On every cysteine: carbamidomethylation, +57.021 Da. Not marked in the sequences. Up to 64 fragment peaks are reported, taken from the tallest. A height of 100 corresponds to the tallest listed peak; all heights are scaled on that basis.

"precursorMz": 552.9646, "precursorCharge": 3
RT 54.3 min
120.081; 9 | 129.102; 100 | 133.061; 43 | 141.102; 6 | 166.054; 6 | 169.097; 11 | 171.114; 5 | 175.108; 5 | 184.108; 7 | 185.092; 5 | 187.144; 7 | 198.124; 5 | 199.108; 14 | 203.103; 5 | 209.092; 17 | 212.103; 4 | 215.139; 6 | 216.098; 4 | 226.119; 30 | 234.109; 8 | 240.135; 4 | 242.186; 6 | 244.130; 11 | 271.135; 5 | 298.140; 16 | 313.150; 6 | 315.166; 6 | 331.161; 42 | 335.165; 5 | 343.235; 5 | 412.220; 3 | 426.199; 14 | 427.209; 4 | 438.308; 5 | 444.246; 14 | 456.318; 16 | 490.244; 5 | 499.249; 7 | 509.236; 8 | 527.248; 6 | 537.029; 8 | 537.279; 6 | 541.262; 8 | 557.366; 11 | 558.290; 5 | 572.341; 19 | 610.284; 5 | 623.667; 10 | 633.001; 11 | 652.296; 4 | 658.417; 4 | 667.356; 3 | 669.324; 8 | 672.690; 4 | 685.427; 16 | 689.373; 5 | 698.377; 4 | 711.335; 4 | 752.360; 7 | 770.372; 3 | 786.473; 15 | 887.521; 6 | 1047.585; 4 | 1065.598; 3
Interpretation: DKPAEQTTTIKLPTN (99%)
Formula: C71H121N19O26
Mass error: -0.6 ppm
Matched intensity: 59%
Bond coverage: 12 of 14
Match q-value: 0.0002
Protein: Uncharacterized abhydrolase domain-containing protein DDB_G0269086-like (LOC113499605, A0A7E5W617)
Protein positions: 747-761
Organism: Trichoplusia ni
Measured neutral mass: 1655.872 Da
Marked peaks: 133.061 is y1, 141.102 is int PA-CO, 169.097 is int PA, 171.114 is int PT-CO, 175.108 is int TT-CO, 185.092 is int TT-H2O, 187.144 is int TI-CO, 199.108 is int PT, 203.103 is int TT, 215.139 is int TI, 216.098 is y2-H2O, 226.119 is b2-H2O, 234.109 is y2, 242.186 is int IK, 244.130 is b2, 271.135 is b5^2, 298.140 is int PAE, 313.150 is y3-H2O, 331.161 is y3, 335.165 is b6^2, 343.235 is int TIK, 412.220 is b4, 426.199 is int PAEQ, 427.209 is b8-H2O^2, 444.246 is y4, 456.318 is int TIKL, 527.248 is int PAEQT, 541.262 is b5, 572.341 is y5, 652.296 is b6-NH3, 669.324 is b6, 685.427 is y6, 698.377 is y13-H2O^2, 752.360 is b7-H2O, 770.372 is b7, 786.473 is y7, 887.521 is y8

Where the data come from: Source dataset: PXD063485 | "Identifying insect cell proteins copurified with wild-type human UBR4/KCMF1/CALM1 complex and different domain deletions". The sample originates from Trichoplusia ni. Conditions of this sample: strain: High Five cells; material: purified recombinant human UBR4/KCMF1/CALM1 complex with copurified insect proteins; extract: HisTrap affinity and size-exclusion purification. The proteins had been digested by Asp-N. Fragmentation was carried out by HCD, with Orbitrap Exploris 480 as the instrument.